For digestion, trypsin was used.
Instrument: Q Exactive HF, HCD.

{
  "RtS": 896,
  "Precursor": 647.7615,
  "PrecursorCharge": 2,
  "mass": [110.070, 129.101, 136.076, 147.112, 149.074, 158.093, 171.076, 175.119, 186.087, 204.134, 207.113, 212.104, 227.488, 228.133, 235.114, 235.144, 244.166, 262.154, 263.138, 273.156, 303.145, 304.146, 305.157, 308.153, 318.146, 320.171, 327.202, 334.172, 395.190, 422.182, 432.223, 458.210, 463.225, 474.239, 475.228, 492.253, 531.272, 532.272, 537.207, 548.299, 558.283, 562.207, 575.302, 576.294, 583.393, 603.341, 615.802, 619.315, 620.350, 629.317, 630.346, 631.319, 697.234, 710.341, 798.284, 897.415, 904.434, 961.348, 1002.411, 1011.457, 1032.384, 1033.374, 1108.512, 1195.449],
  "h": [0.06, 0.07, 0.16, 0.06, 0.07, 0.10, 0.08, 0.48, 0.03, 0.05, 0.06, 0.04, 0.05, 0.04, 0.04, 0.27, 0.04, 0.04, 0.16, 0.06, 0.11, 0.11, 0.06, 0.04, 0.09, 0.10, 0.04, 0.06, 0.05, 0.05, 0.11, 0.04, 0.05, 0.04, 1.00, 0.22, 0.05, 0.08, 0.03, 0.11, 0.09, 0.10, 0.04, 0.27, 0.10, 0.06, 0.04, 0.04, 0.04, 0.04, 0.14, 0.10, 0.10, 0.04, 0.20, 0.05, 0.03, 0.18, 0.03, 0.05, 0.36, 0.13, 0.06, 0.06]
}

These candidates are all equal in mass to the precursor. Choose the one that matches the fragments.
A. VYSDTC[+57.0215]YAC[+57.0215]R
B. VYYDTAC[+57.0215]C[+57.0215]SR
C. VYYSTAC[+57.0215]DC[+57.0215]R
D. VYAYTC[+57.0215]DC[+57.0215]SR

Answer: D

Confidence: 99%
Labelled peaks:
mz,ion
136.076,immonium Y
158.093,y1-NH3
175.119,y1
235.144,a2
262.154,y2
263.138,b2
334.172,b3
422.182,y3
537.207,y4
697.234,y5
798.284,y6
961.348,y7
1032.384,y8
1033.374,b8
1195.449,y9